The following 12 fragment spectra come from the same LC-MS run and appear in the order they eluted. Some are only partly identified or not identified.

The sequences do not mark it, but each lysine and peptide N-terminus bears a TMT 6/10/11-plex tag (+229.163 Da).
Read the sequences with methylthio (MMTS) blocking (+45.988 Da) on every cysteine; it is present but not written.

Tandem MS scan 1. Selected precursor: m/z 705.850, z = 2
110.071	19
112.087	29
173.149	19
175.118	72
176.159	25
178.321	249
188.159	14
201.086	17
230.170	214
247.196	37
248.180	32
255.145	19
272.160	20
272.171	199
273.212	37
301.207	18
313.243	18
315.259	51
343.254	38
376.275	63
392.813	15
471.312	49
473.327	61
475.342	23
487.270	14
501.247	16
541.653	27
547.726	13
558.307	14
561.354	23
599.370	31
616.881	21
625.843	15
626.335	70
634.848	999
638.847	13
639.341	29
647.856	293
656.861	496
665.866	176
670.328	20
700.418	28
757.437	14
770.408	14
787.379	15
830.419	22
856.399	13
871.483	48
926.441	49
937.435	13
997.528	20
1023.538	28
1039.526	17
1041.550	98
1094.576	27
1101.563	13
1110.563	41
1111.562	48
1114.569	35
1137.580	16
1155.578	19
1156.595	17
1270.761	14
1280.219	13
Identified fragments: 112.087: immonium R-NH3; 175.118: y1; 230.170: whole tag; 255.145: y2-NH3; 272.171: y2; 315.259: a1; 343.254: b1; 471.312: b2; 599.370: b3; 656.861: precursor-H3PO4(2+); 700.418: b4; 757.437: b5; 871.483: b6; 1041.550: b8-H3PO4
Best hit: IQQTGNTS(ph)PR (probable, 95%)
Matched intensity: 33%; Measured neutral mass: 1409.685 Da

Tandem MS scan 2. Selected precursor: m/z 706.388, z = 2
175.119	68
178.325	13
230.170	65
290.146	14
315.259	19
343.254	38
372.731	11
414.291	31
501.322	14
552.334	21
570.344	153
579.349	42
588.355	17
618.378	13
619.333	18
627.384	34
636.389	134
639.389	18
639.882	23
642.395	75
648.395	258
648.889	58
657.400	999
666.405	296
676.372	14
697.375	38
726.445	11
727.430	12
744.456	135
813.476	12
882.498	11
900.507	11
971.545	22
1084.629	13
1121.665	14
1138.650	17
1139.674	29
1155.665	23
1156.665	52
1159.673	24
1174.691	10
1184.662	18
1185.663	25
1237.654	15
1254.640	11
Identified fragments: 175.119: y1; 230.170: whole tag; 290.146: y2; 315.259: a1; 343.254: b1; 372.731: y4(2+); 414.291: b2; 501.322: b3; 570.344: b4-H3PO4; 619.333: b7(2+); 657.400: precursor-H3PO4(2+); 726.445: y4-H2O; 727.430: y4-NH3; 744.456: y4; 813.476: y5-H3PO4; 900.507: y6-H3PO4; 971.545: y7-H3PO4; 1139.674: b7-H3PO4; 1237.654: b7
Best hit: LASS(ph)PKDR (confident, 99%)
Matched intensity: 57%; Protein's organism: Mus musculus; Measured neutral mass: 1410.761 Da

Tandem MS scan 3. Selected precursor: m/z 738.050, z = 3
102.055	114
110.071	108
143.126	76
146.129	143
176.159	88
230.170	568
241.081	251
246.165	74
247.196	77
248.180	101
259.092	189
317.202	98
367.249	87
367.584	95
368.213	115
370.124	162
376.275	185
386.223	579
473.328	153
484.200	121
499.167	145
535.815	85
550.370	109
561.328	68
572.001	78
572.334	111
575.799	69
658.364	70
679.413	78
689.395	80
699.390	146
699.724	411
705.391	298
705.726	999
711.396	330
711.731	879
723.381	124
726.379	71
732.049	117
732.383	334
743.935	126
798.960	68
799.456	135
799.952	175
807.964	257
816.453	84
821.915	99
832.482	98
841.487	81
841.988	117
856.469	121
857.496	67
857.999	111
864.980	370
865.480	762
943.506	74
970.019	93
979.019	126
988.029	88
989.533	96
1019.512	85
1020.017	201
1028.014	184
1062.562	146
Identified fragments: 102.055: immonium E; 230.170: whole tag; 317.202: b1; 376.275: y1; 386.223: b2-H3PO4; 484.200: b2; 575.799: b6(2+); 705.391: precursor-H3PO4(3+); 732.049: precursor-H2O(3+); 732.383: precursor-NH3(3+); 816.453: y10(2+); 856.469: y11-NH3(2+); 864.980: y11(2+); 865.480: y11(2+)+i; 1062.562: y7
Best hit: SS(ph)PPKDSEVEQNK (probable, 90%)
Matched intensity: 34%; Protein's organism: Mus musculus; Measured neutral mass: 2211.128 Da

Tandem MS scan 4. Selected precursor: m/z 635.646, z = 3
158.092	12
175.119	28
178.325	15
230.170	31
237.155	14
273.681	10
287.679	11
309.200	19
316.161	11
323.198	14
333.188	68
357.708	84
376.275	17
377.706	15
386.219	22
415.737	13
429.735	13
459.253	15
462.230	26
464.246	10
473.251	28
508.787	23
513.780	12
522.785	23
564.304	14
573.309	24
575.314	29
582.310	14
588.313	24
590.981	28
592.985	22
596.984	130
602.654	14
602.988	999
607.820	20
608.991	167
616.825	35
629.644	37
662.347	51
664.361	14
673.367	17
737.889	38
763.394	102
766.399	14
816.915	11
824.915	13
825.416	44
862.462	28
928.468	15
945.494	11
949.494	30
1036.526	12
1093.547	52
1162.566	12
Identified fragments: 158.092: y1-NH3; 175.119: y1; 230.170: whole tag; 237.155: b2(2+); 287.679: b3(2+); 316.161: y3-NH3; 323.198: b4(2+); 333.188: y3; 357.708: b5-H3PO4(2+); 386.219: b6-H3PO4(2+); 429.735: b7-H3PO4(2+); 462.230: y4; 473.251: b8-H3PO4(2+); 522.785: b9-H3PO4(2+); 573.309: b10-H3PO4(2+); 575.314: y5; 602.988: precursor-H3PO4(3+); 616.825: b11-H3PO4(2+); 629.644: precursor-H2O(3+); 662.347: y6; 673.367: b12-H3PO4(2+); 737.889: b13-H3PO4(2+); 763.394: y7; 766.399: b14-H3PO4(2+); 816.915: b15-H3PO4(2+); 862.462: y8; 945.494: b8-H3PO4; 949.494: y9; 1036.526: y10; 1093.547: y11; 1162.566: y12-H3PO4
Best hit: SRTAS(ph)GSSVTSLEGTR (confident, 98%)
Matched intensity: 74%; Protein's organism: Mus musculus; Measured neutral mass: 1903.916 Da

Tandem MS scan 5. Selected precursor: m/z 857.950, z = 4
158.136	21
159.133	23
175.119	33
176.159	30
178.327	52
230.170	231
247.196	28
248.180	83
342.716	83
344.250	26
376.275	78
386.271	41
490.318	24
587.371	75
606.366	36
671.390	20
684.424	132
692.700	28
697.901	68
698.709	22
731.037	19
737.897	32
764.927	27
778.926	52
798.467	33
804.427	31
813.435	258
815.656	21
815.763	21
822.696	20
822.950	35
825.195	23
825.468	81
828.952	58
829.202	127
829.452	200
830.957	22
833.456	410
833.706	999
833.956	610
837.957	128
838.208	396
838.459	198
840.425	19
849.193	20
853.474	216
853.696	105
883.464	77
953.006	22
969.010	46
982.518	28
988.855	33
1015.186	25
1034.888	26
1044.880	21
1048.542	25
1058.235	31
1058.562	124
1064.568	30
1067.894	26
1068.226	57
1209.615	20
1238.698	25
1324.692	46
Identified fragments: 230.170: whole tag; 342.716: y4(2+); 376.275: y1; 386.271: b1; 490.318: y2; 587.371: y3; 606.366: b6(2+); 684.424: y4; 697.901: y10(2+); 731.037: b14(3+); 778.926: b9(2+); 798.467: y5; 813.435: b10-H3PO4(2+); 833.456: precursor-H3PO4(4+); 833.706: precursor-H3PO4(4+)+i; 833.956: precursor-H3PO4(4+)+2i; 853.474: y13(2+); 853.696: precursor-NH3(4+); 969.010: b13-H3PO4(2+); 1238.698: y9
Best hit: RPNKQEESES(ph)PVDRPLTENPPNK (confident, 98%)
Matched intensity: 59%; Protein's organism: Mus musculus; Measured neutral mass: 3427.771 Da

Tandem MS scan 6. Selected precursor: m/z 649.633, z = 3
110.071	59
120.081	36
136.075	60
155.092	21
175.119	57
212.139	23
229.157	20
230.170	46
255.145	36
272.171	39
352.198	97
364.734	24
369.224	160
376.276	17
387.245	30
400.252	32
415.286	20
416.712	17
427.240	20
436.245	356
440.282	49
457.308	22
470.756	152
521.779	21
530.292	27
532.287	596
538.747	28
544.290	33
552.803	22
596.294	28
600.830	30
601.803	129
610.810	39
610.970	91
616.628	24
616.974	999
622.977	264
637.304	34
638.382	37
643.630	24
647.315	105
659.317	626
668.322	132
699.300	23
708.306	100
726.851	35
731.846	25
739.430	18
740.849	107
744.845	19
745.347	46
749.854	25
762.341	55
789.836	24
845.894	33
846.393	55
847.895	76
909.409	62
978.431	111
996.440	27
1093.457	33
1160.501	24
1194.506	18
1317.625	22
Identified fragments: 120.081: immonium F; 136.075: immonium Y; 175.119: y1; 229.157: b2(2+); 230.170: whole tag; 255.145: y2-NH3; 272.171: y2; 352.198: y3-NH3; 369.224: y3; 427.240: b6-H2O(2+); 436.245: b6(2+); 440.282: b2-NH3; 457.308: b2; 470.756: b7-H3PO4(2+); 532.287: y4; 544.290: b8-H3PO4(2+); 601.803: b9-H3PO4(2+); 616.974: precursor-H3PO4(3+); 638.382: b4-NH3; 643.630: precursor-H2O(3+); 647.315: y5; 659.317: b10-H3PO4(2+); 699.300: b10-H2O(2+); 708.306: b10(2+); 739.430: b5-NH3; 740.849: b11-H3PO4(2+); 762.341: y6; 789.836: b11(2+); 909.409: y7; 978.431: y8-H3PO4; 1093.457: y9-H3PO4; 1194.506: y10-H3PO4; 1317.625: b10-H3PO4
Best hit: ARPTTDS(ph)FDDYPPR (probable, 90%); else ARPTT(ph)DSFDDYPPR (unlikely, 5%)
The site of the modification is ambiguous.
Matched intensity: 76%; Protein's organism: Mus musculus; Measured neutral mass: 1945.877 Da

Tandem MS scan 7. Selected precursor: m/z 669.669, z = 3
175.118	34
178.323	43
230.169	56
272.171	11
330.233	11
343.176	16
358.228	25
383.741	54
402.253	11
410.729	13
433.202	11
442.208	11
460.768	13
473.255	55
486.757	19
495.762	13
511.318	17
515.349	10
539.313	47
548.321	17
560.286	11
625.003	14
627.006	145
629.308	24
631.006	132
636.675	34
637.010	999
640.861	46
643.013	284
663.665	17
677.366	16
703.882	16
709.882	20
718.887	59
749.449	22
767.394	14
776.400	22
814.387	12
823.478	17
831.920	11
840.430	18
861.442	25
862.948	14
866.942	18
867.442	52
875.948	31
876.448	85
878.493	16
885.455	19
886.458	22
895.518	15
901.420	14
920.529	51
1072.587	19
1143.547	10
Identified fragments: 175.118: y1; 230.169: whole tag; 330.233: a1; 358.228: b1; 383.741: y4(2+); 473.255: b2; 515.349: y2-NH3; 539.313: y7-H2O(2+); 548.321: y7(2+); 560.286: b3; 629.308: b4-H3PO4; 637.010: precursor-H3PO4(3+); 640.861: y9(2+); 663.665: precursor-H2O(3+); 718.887: y11-H3PO4(2+); 749.449: y4-NH3; 776.400: y12-H3PO4(2+); 814.387: b6-H3PO4; 878.493: y5-NH3; 895.518: y5; 901.420: b7-H3PO4; 1143.547: b9-H3PO4
Best hit: QDSS(ph)GQSLESFKR (probable, 95%)
Matched intensity: 56%; Protein's organism: Mus musculus; Measured neutral mass: 2005.985 Da

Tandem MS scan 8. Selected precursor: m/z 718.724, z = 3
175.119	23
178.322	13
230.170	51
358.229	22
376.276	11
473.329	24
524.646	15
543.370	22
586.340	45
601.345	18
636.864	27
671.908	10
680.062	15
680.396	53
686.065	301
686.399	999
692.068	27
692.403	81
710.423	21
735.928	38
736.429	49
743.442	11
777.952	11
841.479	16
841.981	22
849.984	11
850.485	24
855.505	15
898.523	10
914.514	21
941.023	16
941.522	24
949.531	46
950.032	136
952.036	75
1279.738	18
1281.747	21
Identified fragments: 175.119: y1; 230.170: whole tag; 358.229: b1; 586.340: b3; 601.345: b6(2+); 636.864: b7(2+); 686.065: precursor-H3PO4(3+); 735.928: y11-H3PO4(2+); 736.429: y11-H3PO4(2+)+i; 841.479: b11-H3PO4(2+); 841.981: b11-H3PO4(2+)+i; 849.984: y13-H3PO4(2+); 855.505: y8-H3PO4
Best hit: QLDEKEALVS(ph)QLSR (possible, 60%); else QLDEKEALVSQLS(ph)R (unlikely, 25%)
The site of the modification is ambiguous.
Protein's organism: Mus musculus; Measured neutral mass: 2153.150 Da

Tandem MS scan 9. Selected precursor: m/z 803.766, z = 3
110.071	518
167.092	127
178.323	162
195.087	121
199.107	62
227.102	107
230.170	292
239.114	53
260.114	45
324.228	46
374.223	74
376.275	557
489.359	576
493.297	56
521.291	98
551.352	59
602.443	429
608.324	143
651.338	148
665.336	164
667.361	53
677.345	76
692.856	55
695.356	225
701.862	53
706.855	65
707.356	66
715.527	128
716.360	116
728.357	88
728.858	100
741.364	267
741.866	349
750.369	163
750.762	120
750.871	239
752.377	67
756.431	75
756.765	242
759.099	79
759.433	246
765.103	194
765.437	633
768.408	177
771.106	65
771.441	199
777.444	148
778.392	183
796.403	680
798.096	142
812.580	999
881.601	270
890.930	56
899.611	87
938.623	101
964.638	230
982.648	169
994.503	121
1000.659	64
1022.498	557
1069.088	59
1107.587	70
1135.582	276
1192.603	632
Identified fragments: 110.071: immonium H; 167.092: GH-CO internal; 195.087: GH internal; 199.107: TP internal; 227.102: PE internal; 230.170: whole tag; 239.114: HT internal; 324.228: PLL internal; 374.223: b2; 376.275: y1; 489.359: y2; 493.297: a3; 521.291: b3; 602.443: y3; 608.324: b4; 665.336: b11(2+); 667.361: a5; 677.345: b5-H2O; 695.356: b5; 706.855: b12-H2O(2+); 707.356: b12-H2O(2+)+i; 715.527: y4; 750.369: b13-H3PO4(2+); 750.871: b13-H3PO4(2+)+i; 768.408: a6; 771.106: precursor-H3PO4(3+); 778.392: b6-H2O; 796.403: b6; 798.096: precursor-NH3(3+); 812.580: y5; 881.601: y6-H3PO4; 982.648: y7-H3PO4; 994.503: a8; 1022.498: b8; 1107.587: a9; 1135.582: b9; 1192.603: b10
Best hit: GSFSSTPELGHTS(ph)PLLLK (possible, 50%); else GSFSSTPELGHT(ph)SPLLLK (possible, 50%)
The site of the modification is ambiguous.
Protein's organism: Mus musculus; Measured neutral mass: 2408.276 Da

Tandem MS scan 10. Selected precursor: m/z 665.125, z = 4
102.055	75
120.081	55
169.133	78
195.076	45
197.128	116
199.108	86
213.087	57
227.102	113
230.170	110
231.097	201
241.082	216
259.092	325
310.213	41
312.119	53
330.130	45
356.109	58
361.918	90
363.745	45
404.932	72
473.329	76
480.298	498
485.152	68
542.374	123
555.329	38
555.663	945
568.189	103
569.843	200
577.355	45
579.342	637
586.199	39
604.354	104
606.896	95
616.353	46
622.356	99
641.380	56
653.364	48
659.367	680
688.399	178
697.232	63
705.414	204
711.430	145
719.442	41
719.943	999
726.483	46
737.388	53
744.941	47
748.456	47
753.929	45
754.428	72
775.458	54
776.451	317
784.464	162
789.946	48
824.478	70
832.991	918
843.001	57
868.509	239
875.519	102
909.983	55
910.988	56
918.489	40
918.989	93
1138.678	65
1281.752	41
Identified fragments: 120.081: immonium F; 230.170: whole tag; 569.843: y8(2+); 577.355: b3; 604.354: y9-H3PO4(2+); 688.399: y11-H3PO4(2+); 705.414: b5; 737.388: y11(2+); 744.941: y12-H3PO4(2+); 748.456: a6; 776.451: b6; 843.001: y14-H3PO4(2+); 875.519: b7; 1138.678: y8
Best hit: TVFAGAVPVLPAS(ph)PPPKDSLR (probable, 90%)
Matched intensity: 16%; Protein's organism: Mus musculus; Measured neutral mass: 2656.471 Da

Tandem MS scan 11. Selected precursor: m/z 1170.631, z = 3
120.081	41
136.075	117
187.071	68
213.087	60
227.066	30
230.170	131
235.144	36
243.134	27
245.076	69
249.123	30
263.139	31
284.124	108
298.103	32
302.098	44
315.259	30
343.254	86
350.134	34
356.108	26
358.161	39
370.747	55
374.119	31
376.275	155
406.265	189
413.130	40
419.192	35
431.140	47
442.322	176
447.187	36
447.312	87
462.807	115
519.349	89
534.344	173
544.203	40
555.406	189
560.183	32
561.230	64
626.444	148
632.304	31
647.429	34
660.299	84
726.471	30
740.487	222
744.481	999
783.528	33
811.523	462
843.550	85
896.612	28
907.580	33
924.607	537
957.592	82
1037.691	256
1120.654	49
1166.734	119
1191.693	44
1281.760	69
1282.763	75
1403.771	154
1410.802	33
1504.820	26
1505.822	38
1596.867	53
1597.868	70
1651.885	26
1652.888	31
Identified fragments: 120.081: immonium F; 136.075: immonium Y; 187.071: EG internal; 213.087: PD internal; 227.066: ED-H2O internal; 230.170: whole tag; 235.144: YV-CO internal; 243.134: IE internal; 245.076: ED internal; 249.123: FT internal; 263.139: YV internal; 284.124: PDA internal; 302.098: DEG internal; 315.259: a1; 343.254: b1; 350.134: GEY internal; 356.108: EDE-H2O internal; 358.161: IED internal; 374.119: EDE internal; 376.275: y1; 431.140: EDEG internal; 442.322: b2; 447.187: PDAY internal; 447.312: y2; 534.344: y3; 555.406: b3; 561.230: PDAYN internal; 626.444: b4; 647.429: y4; 660.299: PDAYNV internal; 726.471: y5-H2O; 740.487: b5; 744.481: y5; 783.528: a6; 811.523: b6; 843.550: y6; 896.612: a7; 907.580: b7-NH3; 924.607: b7; 957.592: y7; 1037.691: b8; 1120.654: y8; 1166.734: b9; 1191.693: y9; 1281.760: b10; 1282.763: b10+i; 1403.771: y11; 1410.802: b11; 1504.820: y12; 1505.822: y12+i; 1596.867: b13; 1597.868: b13+i; 1651.885: y13; 1652.888: y13+i
Best hit: LVIANALIEDEGEYVFTPDAYNVPLSAK (confident, 99%)
Matched intensity: 90%; Protein's organism: Mus musculus; Measured neutral mass: 3508.871 Da

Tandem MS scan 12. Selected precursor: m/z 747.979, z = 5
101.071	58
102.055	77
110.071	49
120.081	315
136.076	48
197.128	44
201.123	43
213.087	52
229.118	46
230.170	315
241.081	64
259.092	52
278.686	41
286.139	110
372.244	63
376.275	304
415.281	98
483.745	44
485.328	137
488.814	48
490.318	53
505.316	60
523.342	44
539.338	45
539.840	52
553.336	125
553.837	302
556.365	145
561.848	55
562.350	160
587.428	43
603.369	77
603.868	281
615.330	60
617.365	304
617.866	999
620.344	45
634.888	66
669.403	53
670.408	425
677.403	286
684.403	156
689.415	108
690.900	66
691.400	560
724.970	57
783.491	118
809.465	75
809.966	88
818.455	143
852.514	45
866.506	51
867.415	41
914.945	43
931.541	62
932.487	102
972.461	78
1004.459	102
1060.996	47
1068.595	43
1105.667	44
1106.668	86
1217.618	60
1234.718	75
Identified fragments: 101.071: immonium Q; 102.055: immonium E; 110.071: immonium H; 230.170: whole tag; 286.139: IGD internal; 372.244: b2; 376.275: y1; 485.328: b3; 490.318: y2; 556.365: b4; 670.408: b5; 689.415: y4; 783.491: b6; 818.455: y5; 931.541: y6; 932.487: b7; 972.461: y16-CH4SO(2+); 1004.459: y16(2+); 1060.996: y17(2+); 1068.595: y7; 1217.618: b10
Best hit: AAIANLCIGDLITAIDGEDTSSM(ox)THLEAQNK (confident, 99%)
Matched intensity: 33%; Protein's organism: Mus musculus; Measured neutral mass: 3734.859 Da

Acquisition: This one is from Mus musculus. Experimental condition: strain: C57BL/6J; material: quadriceps muscle; extract: TiO2 phosphopeptide enrichment (acetyl-lysine flow-through); sex: female; mixed groups: young, aged, aged + Corylin, pooled reference. Enzymatic digestion was performed using trypsin. These spectra were measured on Orbitrap Fusion Lumos.